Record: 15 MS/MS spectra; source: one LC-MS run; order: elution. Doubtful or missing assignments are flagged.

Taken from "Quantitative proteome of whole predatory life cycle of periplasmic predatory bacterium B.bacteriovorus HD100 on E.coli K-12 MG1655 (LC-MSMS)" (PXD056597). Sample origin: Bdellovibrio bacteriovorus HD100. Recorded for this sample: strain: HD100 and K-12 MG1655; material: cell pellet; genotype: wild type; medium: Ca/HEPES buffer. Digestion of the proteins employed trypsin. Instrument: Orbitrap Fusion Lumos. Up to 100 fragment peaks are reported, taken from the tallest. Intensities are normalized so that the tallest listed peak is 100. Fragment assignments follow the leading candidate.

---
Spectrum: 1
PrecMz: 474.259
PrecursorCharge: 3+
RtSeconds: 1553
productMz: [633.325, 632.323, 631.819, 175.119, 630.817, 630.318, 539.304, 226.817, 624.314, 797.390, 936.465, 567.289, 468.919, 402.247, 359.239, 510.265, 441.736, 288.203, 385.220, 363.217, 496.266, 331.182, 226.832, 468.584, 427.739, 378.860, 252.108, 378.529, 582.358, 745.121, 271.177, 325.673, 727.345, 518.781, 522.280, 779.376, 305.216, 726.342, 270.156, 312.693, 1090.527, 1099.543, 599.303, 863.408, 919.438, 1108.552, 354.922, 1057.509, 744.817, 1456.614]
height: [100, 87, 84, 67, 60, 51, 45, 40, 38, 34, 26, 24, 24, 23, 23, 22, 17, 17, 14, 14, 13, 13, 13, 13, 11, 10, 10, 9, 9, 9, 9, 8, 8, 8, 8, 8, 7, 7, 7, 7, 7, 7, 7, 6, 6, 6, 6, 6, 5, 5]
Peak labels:
y1 175.119
y2 288.203
y3 402.247
y4 539.304
y4^2 270.156
y6 797.390
b2^2 312.693
b4^2 441.736
b5^2 510.265
b6^2 567.289
y2-NH3 271.177
y3-NH3 385.220
y4-NH3 522.280
y5-H2O^2 325.673
y6-H2O 779.376
y7-NH3 936.465
p-NH3^3 468.584
intact tag 305.216
Suggested sequence: (+304.21)-YREEHNLR
Confidence: 99%
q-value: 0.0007
Source protein: Succinyl-diaminopimelate desuccinylase (dapE, Q6MRF8)

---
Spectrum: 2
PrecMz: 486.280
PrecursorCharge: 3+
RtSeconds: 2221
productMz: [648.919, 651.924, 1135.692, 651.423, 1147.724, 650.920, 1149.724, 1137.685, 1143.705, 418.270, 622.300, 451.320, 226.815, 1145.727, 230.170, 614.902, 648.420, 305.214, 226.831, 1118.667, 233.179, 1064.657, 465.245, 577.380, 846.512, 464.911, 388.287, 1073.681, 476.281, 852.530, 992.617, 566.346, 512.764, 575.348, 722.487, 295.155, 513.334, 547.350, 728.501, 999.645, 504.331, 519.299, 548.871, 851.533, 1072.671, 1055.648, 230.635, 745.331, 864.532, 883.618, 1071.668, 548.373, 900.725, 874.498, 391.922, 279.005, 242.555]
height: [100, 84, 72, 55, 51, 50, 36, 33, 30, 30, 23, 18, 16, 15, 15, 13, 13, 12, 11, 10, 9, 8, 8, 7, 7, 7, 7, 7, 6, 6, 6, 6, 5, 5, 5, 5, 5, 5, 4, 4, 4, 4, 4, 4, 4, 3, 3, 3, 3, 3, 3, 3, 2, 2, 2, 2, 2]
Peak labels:
y1 451.320
y2 566.346
y4^2 418.270
y6^2 519.299
b3 622.300
intact tag 305.214
Suggested sequence: (+304.21)-DSDLRDK(+304.21)
Confidence: 90%
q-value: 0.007
Source protein: Uncharacterized protein (Bd2680, Q6MJT8)

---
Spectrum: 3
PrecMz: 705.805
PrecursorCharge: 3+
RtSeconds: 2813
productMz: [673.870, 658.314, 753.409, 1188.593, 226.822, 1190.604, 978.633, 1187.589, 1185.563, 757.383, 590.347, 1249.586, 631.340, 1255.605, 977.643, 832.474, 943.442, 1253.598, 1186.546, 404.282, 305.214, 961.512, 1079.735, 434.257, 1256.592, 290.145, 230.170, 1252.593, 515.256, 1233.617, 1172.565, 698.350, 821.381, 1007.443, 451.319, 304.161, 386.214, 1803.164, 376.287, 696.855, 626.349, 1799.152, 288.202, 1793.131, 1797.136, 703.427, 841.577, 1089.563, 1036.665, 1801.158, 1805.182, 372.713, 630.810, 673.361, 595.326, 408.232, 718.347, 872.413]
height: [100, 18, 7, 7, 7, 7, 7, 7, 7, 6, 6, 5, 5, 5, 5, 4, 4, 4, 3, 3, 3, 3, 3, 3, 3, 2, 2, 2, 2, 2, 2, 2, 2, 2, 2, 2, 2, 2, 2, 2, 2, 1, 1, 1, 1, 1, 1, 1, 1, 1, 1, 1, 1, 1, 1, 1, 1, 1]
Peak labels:
y1 451.319
y4 1079.735
y7^2 841.577
b1 434.257
b4 1036.665
intact tag 305.214
Suggested sequence: (+304.21)-EVAK(+304.21)PVK(+304.21)K(+304.21)
Confidence: 65%
Next best: (+304.21)-EGVLPK(+304.21)K(+304.21)K(+304.21) 5%

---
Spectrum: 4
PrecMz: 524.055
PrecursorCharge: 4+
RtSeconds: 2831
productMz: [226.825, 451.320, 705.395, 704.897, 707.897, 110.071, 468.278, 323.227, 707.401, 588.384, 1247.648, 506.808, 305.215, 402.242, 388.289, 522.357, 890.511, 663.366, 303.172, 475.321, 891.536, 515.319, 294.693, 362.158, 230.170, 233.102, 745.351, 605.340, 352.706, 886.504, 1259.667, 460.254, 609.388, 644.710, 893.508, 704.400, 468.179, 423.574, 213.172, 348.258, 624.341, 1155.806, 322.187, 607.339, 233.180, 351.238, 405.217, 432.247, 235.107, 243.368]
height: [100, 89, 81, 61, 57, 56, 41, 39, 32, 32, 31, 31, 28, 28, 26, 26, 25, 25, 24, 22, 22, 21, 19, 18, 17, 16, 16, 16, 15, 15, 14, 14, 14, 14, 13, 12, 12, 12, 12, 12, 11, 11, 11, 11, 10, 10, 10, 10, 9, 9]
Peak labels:
y1 451.320
y2 522.357
y3 609.388
b1 468.278
b2 605.340
b2^2 303.172
b3 704.400
b3^2 352.706
b4^2 402.242
int LAH 322.187
imm. H 110.071
intact tag 305.215
Suggested sequence: (+304.21)-YHVVLAHTSATSAK(+304.21)
Confidence: 99%
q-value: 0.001
Source protein: Uncharacterized protein (Bd1320, Q6MND8)

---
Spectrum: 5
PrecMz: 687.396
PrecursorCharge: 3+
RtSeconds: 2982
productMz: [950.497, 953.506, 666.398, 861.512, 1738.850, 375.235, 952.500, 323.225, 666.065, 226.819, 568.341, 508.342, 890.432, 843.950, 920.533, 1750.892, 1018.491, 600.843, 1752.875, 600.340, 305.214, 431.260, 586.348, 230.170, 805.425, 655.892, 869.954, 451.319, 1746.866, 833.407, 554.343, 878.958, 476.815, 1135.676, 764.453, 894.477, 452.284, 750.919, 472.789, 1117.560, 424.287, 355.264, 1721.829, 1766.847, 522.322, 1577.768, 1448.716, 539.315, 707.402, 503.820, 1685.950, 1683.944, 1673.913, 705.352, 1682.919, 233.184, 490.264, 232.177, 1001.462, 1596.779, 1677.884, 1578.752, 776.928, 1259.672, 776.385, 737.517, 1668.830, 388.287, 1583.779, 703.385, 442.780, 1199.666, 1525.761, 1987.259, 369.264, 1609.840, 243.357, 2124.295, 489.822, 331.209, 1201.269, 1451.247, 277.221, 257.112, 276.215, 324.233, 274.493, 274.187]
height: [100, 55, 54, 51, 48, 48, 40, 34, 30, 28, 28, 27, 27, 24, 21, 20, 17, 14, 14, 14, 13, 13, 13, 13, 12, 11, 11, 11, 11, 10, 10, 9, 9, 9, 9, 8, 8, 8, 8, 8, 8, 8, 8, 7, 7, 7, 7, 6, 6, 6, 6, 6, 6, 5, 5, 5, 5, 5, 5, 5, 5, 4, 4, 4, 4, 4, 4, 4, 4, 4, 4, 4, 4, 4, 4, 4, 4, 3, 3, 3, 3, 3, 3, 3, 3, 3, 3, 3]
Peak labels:
y1 451.319
y2 508.342
y5 764.453
y6 861.512
y6^2 431.260
b1 737.517
b1^2 369.264
b2^2 442.780
b4 1199.666
b4^2 600.340
b8^2 776.928
b9^2 805.425
y9-CH4SO 1259.672
b4-CH4SO 1135.676
p-CH4SO^3 666.065
intact tag 305.214
b4^2 M+1 600.843
p-CH4SO^3 M+1 666.398
Suggested sequence: (+304.21)-K(+304.21)M(+15.99)WEPGAQGK(+304.21)
Confidence: 90%
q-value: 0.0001
Source protein: Phosphate-binding protein (pstS, Q6MMH3)

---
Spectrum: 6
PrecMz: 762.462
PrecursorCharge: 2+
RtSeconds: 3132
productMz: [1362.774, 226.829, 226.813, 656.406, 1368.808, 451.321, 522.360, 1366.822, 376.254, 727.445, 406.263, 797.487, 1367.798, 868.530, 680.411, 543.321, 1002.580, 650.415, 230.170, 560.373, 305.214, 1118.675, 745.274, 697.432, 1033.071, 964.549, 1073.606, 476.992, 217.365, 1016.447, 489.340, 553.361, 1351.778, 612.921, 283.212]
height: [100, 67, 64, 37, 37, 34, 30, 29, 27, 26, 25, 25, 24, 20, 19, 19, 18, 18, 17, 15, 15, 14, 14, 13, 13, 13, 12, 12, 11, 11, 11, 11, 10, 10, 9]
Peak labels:
y1 451.321
y2 522.360
y3 650.415
y4 797.487
y5 868.530
y7 1118.675
b1 406.263
b2 543.321
b3 656.406
b4 727.445
b6 1002.580
b7 1073.606
intact tag 305.214
Suggested sequence: (+304.21)-THLAFQAK(+304.21)
Confidence: 99%
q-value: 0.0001
Source protein: Putative lactoylglutathione lyase (Bd0456, Q6MQL0)

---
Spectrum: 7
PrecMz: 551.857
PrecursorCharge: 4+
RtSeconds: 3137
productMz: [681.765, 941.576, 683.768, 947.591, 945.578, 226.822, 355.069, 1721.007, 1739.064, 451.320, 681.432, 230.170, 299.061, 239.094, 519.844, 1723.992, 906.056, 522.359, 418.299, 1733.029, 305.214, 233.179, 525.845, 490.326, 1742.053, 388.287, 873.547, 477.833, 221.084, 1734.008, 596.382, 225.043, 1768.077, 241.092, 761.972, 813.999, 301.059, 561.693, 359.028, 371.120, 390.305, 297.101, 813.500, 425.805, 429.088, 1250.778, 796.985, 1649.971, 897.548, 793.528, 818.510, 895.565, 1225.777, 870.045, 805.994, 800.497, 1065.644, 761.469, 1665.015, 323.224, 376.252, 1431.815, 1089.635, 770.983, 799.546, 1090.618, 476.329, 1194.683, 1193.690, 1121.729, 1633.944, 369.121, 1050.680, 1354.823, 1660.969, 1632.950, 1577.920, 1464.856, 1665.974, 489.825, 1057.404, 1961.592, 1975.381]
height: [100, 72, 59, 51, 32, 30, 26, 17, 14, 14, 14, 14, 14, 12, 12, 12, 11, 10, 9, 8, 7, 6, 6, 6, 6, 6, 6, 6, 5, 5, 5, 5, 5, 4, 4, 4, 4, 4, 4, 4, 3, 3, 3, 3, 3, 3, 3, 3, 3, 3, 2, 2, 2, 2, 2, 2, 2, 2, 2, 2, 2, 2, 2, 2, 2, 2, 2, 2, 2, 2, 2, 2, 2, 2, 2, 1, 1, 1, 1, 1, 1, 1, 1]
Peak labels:
y1 451.320
y2 522.359
y3^2 477.833
y6 1225.777
y7 1354.823
y8^3 596.382
b1 418.299
b2^2 425.805
b3^2 490.326
b4 1050.680
b4^2 525.845
b5 1121.729
b7^3 561.693
a1 390.305
intact tag 305.214
Suggested sequence: (+304.21)-LK(+304.21)EAAEK(+304.21)AK(+304.21)
Confidence: 90%
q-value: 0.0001
Source protein: Chaperone protein DnaK (dnaK, Q6MNF8)

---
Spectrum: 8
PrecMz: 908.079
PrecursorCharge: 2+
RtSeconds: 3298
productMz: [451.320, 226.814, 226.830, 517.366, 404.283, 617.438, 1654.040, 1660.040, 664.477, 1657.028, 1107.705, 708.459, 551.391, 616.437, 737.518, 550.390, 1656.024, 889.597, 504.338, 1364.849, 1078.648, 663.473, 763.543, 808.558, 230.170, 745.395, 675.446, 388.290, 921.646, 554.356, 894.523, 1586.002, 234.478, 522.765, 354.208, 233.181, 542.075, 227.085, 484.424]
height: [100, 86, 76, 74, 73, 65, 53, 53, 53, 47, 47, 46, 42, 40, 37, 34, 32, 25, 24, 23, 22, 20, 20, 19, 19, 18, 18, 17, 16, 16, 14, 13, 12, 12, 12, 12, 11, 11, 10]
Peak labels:
y1 451.320
y4 708.459
y6 894.523
y8 1078.648
b1 737.518
b2 808.558
b3 921.646
b5 1107.705
b5^2 554.356
b8 1364.849
Suggested sequence: (+304.21)-K(+304.21)ALADSGLK(+304.21)
Confidence: 95%
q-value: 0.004
Source protein: Chaperone protein DnaK (dnaK, Q6MNF8)

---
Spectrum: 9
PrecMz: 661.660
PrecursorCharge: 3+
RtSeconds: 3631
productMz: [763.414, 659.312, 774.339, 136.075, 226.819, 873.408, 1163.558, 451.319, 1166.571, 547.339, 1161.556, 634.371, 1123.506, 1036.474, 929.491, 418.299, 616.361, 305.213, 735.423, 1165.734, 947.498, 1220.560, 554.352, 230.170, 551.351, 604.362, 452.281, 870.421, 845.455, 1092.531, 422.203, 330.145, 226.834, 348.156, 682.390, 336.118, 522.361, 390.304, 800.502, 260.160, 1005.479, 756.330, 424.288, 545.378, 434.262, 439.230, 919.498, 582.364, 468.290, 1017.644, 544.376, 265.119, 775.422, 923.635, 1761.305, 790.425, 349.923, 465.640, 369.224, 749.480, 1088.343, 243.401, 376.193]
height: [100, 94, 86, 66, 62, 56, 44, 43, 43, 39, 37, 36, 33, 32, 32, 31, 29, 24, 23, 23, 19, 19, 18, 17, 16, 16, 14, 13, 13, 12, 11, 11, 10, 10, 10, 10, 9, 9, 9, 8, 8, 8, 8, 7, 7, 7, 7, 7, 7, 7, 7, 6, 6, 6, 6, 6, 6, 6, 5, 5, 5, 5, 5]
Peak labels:
y3 439.230
y5 659.312
y6 774.339
y7 873.408
y8 1036.474
y9 1123.506
y10 1220.560
b1 418.299
b2 547.339
b3 634.371
b4 763.414
b6 947.498
y3-NH3 422.203
y6-H2O 756.330
b3-H2O 616.361
b6-H2O 929.491
a1 390.304
a4 735.423
a6 919.498
int YT 265.119
int PSY-H2O 330.145
int DGY 336.118
int PSY 348.156
imm. Y 136.075
intact tag 305.213
Suggested sequence: (+304.21)-IESEPSYVDGYYTR
Confidence: 99%
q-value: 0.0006
Source protein: Uncharacterized protein (Bd3355, Q6MI24)

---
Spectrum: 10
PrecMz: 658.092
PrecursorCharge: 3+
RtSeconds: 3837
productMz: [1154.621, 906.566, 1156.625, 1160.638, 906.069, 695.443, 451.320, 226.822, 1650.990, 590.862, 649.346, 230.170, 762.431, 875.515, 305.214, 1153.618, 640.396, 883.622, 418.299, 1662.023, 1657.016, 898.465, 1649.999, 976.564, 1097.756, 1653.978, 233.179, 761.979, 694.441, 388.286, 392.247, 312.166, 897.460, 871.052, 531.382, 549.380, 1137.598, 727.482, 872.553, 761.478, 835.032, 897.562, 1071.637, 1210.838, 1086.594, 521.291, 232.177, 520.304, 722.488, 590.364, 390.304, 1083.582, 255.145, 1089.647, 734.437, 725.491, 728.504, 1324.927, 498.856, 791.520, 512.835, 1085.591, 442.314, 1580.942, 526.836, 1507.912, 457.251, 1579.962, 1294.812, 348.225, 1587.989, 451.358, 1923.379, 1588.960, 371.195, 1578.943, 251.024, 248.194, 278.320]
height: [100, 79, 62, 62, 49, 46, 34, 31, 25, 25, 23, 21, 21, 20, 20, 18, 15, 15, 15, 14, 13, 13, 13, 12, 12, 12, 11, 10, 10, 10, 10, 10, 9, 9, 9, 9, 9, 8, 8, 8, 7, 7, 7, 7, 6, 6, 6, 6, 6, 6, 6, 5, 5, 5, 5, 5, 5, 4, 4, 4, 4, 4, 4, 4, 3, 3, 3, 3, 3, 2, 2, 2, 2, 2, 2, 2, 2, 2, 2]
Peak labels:
y1 451.320
y2 883.622
y2^2 442.314
y3^2 498.856
y4 1097.756
y4^2 549.380
y5 1210.838
b1 392.247
b2 520.304
b3 649.346
b4 762.431
b5 875.515
b6 976.564
b7 1089.647
b8^2 761.478
b7-H2O 1071.637
a4 734.437
intact tag 305.214
b8^2 M+1 761.979
Suggested sequence: (+304.21)-SQELLTIK(+304.21)K(+304.21)
Confidence: 99%
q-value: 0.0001
Source protein: FHA domain-containing protein (Bd0473, Q6MQJ3)

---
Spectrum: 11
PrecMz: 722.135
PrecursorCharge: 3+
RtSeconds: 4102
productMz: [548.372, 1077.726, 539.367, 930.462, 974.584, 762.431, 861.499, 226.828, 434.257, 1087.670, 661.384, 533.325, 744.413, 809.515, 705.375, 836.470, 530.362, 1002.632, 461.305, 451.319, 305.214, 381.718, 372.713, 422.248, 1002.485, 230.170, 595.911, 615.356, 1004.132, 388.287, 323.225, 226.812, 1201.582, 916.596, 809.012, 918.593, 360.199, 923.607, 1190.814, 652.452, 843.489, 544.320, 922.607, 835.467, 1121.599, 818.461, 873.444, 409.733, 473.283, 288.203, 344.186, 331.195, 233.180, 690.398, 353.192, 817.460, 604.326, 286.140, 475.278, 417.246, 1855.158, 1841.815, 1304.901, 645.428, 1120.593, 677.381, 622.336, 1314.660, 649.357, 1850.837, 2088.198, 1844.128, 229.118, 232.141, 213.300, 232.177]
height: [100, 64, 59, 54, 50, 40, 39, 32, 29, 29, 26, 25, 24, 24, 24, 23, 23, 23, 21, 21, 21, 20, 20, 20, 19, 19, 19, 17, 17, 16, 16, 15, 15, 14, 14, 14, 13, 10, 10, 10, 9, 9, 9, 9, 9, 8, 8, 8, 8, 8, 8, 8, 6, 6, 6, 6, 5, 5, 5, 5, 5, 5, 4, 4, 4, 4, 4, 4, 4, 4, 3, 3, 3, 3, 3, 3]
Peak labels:
y1 451.319
y2 548.372
y4 1077.726
y4^2 539.367
y5 1190.814
y5^2 595.911
y6^2 652.452
b1 434.257
b2 533.325
b3 661.384
b4 762.431
b5 861.499
b6 974.584
b7 1087.670
b9^2 809.012
y2-H2O 530.362
b5-H2O 843.489
intact tag 305.214
b9^2 M+1 809.515
Suggested sequence: (+304.21)-EVQTVLLPK(+304.21)PK(+304.21)
Confidence: 99%
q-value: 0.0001
Source protein: Putative sigma factor regulation protein (Bd3013, Q6MIY1)

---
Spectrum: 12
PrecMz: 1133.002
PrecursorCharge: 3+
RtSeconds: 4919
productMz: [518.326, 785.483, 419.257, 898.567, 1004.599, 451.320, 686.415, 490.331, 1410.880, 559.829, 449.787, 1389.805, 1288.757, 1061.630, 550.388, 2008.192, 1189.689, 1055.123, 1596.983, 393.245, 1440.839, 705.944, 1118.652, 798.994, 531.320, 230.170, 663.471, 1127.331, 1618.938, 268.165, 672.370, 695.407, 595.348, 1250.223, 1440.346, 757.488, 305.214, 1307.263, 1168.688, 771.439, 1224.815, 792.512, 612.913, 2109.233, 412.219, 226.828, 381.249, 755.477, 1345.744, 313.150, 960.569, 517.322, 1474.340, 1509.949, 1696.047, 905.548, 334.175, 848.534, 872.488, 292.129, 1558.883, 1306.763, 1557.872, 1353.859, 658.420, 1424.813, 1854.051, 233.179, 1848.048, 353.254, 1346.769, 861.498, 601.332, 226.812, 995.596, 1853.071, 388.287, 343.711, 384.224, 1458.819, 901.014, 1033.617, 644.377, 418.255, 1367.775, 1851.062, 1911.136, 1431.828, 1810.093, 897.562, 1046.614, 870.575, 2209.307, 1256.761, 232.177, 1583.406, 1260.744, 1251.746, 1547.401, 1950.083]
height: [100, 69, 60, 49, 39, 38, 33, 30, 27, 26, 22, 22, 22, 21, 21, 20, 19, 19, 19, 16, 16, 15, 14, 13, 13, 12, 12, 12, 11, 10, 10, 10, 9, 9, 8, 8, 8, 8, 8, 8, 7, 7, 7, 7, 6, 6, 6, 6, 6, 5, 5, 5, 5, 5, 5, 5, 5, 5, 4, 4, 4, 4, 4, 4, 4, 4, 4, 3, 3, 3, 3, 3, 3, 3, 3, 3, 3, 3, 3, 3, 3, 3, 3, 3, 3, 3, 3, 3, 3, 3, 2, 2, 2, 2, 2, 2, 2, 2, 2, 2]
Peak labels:
y1 451.320
y2 550.388
y3 663.471
y4 792.512
y5 1224.815
y5^2 612.913
y6 1353.859
y7 1410.880
y7^2 705.944
y8 1509.949
y8^2 755.477
y9 1596.983
y9^2 798.994
y10 1696.047
y10^2 848.534
y11 1810.093
y11^2 905.548
y12 1911.136
y13 2008.192
y13^2 1004.599
y14 2109.233
y14^2 1055.123
y17^2 1168.688
y18^2 1250.223
y19^2 1306.763
y22^2 1440.346
y22^3 960.569
b1 419.257
b2 518.326
b4 686.415
b5 785.483
b6 898.567
b7 1061.630
b8 1118.652
b9 1189.689
b10 1288.757
b11 1389.805
b21^2 1367.775
y13-H2O^2 995.596
y14-NH3^2 1046.614
y22-NH3^2 1431.828
a2 490.331
a4 658.420
a5 757.488
a6 870.575
p-NH3^3 1127.331
int VPA 268.165
int YGA 292.129
int PTN 313.150
int IYG 334.175
int PAVI 381.249
int PTNV 412.219
int PAVIYG 601.332
intact tag 305.214
y19^2 M+1 1307.263
y22^2 M+1 1440.839
Suggested sequence: (+304.21)-NVPAVIYGAVTPTNVSVGEK(+304.21)EIVK(+304.21)
Confidence: 99%
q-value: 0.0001
Source protein: Large ribosomal subunit protein bL25 (rplY, Q6MJR4)

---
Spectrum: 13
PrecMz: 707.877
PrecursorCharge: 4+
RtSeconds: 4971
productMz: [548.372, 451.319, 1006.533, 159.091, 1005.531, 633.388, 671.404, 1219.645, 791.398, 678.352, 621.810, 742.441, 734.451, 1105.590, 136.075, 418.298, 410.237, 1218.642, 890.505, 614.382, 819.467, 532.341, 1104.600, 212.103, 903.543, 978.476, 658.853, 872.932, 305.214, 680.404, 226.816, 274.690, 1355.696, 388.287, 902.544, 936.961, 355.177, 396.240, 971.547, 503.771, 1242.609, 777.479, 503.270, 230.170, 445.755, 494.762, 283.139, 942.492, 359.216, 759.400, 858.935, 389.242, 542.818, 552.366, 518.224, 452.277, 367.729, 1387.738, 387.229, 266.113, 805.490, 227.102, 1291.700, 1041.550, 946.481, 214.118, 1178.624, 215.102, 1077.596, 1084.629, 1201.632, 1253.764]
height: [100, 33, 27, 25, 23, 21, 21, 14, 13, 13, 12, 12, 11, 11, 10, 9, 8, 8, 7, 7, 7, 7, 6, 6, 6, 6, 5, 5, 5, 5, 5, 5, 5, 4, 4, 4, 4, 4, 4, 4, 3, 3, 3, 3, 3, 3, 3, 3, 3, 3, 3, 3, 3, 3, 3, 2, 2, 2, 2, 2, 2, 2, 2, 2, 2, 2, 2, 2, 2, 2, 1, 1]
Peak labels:
y1 451.319
y2 614.382
y3 671.404
y4 742.441
y7 1084.629
y7^2 542.818
b5 942.492
b7 1242.609
b7^2 621.810
b8 1355.696
b8^2 678.352
b10^2 791.398
b11^2 872.932
b12^2 936.961
b6-CH4SO 1041.550
b8-CH4SO 1291.700
b13-H2O^2 978.476
int PEYQ 518.224
imm. Y 136.075
intact tag 305.214
Suggested sequence: (+304.21)-M(+15.99)LTEFYHLPEYQTLAGYK(+304.21)
Confidence: 99%
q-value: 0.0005
Source protein: NADH-quinone oxidoreductase subunit F (nuoF, Q6MIR7)
Apparently also in the isolation window: (+304.21)-INTWADVNPAWPK(+304.21) [z=3] - b2 532.341, y2 548.372, b3 633.388, y3 734.451, y4 805.490, b4 819.467, b5 890.505, y5 902.544, b6 1005.531, b7 1104.600, b8 1218.642

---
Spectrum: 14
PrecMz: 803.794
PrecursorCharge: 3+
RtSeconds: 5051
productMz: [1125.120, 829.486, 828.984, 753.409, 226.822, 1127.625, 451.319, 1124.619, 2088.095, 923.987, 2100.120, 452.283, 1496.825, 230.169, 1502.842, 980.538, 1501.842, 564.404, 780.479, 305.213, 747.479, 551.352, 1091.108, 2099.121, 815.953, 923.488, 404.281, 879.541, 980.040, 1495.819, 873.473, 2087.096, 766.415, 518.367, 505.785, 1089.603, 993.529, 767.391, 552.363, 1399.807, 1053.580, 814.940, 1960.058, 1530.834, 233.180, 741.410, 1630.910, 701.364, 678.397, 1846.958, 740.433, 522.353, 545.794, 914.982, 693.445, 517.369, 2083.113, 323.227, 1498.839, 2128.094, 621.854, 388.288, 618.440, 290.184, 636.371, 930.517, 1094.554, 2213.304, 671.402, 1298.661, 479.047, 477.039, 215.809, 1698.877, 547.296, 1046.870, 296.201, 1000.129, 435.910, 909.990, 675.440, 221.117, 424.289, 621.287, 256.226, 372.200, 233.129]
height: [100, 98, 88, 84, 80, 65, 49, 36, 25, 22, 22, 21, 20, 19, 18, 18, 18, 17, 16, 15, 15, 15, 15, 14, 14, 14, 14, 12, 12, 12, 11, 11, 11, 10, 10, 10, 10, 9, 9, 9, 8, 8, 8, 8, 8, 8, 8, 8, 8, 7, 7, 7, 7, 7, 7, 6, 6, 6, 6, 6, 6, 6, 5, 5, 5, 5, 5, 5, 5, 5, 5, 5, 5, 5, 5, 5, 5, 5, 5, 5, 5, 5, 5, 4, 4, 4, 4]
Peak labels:
y1 451.319
y2 564.404
y3 693.445
y4 780.479
y5 879.541
y9 1399.807
y11^2 828.984
b1 452.283
b2 551.352
b4 753.409
b6^2 505.785
b10 1530.834
b13^2 923.488
b14^2 980.040
y3-H2O 675.440
b6-NH3 993.529
b7-H2O 1089.603
b7-NH3^2 545.794
b13-NH3^2 914.982
a1 424.289
intact tag 305.213
y11^2 M+1 829.486
b13^2 M+1 923.987
b14^2 M+1 980.538
Suggested sequence: (+304.21)-FVSDTRPYFLVSEIK(+304.21)
Confidence: 99%
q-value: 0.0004
Source protein: Uncharacterized protein (Bd1012, Q6MP53)

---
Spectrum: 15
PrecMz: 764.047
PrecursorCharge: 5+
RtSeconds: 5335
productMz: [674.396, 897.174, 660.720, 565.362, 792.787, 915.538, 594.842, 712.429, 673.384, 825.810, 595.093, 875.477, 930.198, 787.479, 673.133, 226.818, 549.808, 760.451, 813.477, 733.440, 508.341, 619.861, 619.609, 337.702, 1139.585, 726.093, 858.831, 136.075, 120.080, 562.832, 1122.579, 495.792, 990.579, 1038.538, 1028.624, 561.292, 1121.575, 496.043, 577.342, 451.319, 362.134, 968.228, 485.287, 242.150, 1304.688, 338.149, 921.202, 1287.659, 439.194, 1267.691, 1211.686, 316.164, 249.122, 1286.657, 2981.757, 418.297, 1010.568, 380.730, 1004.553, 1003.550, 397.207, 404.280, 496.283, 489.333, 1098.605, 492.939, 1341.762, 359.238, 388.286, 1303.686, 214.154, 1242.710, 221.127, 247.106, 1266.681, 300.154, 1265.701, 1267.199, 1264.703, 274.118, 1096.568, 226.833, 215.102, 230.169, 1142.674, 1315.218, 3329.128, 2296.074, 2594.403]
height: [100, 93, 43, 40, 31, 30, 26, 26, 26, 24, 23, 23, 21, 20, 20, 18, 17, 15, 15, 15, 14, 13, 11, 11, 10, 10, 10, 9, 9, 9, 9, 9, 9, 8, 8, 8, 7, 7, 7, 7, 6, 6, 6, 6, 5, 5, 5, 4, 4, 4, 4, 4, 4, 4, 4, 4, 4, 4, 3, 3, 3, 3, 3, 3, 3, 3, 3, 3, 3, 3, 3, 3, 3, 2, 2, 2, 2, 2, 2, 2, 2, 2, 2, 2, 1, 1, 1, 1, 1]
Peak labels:
y3 359.238
y5 577.342
y6 674.396
y6^2 337.702
y7 787.479
y8 915.538
y9 1028.624
y11 1242.710
b1 404.280
b4 733.440
b6^2 485.287
b7 1098.605
b7^2 549.808
b8 1211.686
b10^3 492.939
b12^2 990.579
b12^3 660.720
b14^3 726.093
b16^3 792.787
b17^3 825.810
b18^3 858.831
b19^3 897.174
b20^3 930.198
b22^3 1010.568
int IQ-CO 214.154
int DV 215.102
int IQ 242.150
int VAE 300.154
int PAF 316.164
int PVAE 397.207
imm. F 120.080
Suggested sequence: (+304.21)-VITDVHEIHQAK(+304.21)PVAEVVDVIQLPAFLAR
Confidence: 99%
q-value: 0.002
Source protein: 2-dehydro-3-deoxyphosphooctonate aldolase (kdsA, P61653)